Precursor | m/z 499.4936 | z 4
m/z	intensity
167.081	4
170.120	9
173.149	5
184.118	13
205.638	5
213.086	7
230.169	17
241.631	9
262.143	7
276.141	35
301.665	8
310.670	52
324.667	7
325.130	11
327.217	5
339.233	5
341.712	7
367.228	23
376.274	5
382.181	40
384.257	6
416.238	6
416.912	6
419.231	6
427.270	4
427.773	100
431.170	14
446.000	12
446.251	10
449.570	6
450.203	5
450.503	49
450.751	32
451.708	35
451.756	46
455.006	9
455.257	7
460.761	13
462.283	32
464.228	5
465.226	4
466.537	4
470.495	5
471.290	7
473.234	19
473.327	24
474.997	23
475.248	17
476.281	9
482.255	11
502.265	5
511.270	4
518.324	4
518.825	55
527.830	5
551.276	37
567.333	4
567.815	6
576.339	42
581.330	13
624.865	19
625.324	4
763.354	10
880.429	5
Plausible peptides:
* (+229.16)-HDS(+79.97)PDLS(+79.97)PQRPK(+229.16) (99%)
Molecular formula: C74[13C]8H135N21[15N]2O30P2
Calculated mass: 1993.9430 Da
Share of listed intensity explained: 58%
Backbone bonds with an ion: 9 of 11
Stretches of unproven order: P8-R10
Fragment matches: {"b1(2+)": 184.118, "internal PD": 213.086, "whole tag": 230.169, "b2(2+)": 241.631, "b3-98(2+)": 276.141, "b4-98(2+)": 324.667, "b3(2+)": 325.130, "a1": 339.233, "b1": 367.228, "y1": 376.274, "b5-98(2+)": 382.181, "y5(2+)": 427.773, "b5(2+)": 431.170, "y9(3+)": 449.570, "y6-98(2+)": 462.283, "y2": 473.327, "precursor-98(4+)": 474.997, "precursor-98(4+) M+1": 475.248, "b2": 482.255, "y6-18(2+)": 502.265, "y6(2+)": 511.270, "y7-98(2+)": 518.825, "b3-98": 551.276, "y7(2+)": 567.815, "y8-98(2+)": 576.339, "y9-98(2+)": 624.865, "y8(2+)": 625.324, "b5-98": 763.354}

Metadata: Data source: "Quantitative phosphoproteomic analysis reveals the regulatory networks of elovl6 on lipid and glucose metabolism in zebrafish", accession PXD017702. The origin of the sample is Danio rerio. Conditions of this sample: material: liver; extract: IMAC phosphopeptide enrichment; tmt mix: wild type and elovl6 knockout livers. Enzyme: trypsin. These are HCD spectra acquired on Q Exactive Plus.